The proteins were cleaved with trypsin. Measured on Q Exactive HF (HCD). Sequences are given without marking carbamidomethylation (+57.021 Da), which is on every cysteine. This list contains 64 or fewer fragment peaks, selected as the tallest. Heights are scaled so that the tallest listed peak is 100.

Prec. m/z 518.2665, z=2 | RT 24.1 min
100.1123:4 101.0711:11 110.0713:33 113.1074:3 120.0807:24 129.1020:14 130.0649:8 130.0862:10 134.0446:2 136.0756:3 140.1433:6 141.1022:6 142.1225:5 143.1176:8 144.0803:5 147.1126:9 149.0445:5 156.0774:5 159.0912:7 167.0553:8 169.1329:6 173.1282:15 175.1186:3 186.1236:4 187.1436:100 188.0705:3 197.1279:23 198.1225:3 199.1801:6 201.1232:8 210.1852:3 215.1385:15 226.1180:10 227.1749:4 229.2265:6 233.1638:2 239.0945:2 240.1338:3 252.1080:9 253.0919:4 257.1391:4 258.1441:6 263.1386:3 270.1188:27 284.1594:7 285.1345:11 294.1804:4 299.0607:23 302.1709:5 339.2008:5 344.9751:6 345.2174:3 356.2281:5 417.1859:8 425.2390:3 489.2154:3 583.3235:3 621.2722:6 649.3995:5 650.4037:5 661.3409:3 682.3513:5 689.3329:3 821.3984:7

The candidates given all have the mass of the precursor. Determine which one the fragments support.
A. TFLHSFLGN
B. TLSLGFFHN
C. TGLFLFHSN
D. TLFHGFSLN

Chosen: B (TLSLGFFHN).

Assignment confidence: 98%
Identified fragments: 270.12 [y2], 417.19 [y3], 621.27 [y5], 821.40 [y7], 215.14 [b2], 302.17 [b3], 252.11 [y2-18], 253.09 [y2-17], 197.13 [b2-18], 284.16 [b3-18], 187.14 [a2], 173.13 [internal LS-28], 201.12 [internal LS], 240.13 [internal SLG-18], 257.14 [internal FH-28], 258.14 [internal SLG], 285.13 [internal FH], 110.07 [Imm-H], 120.08 [Imm-F]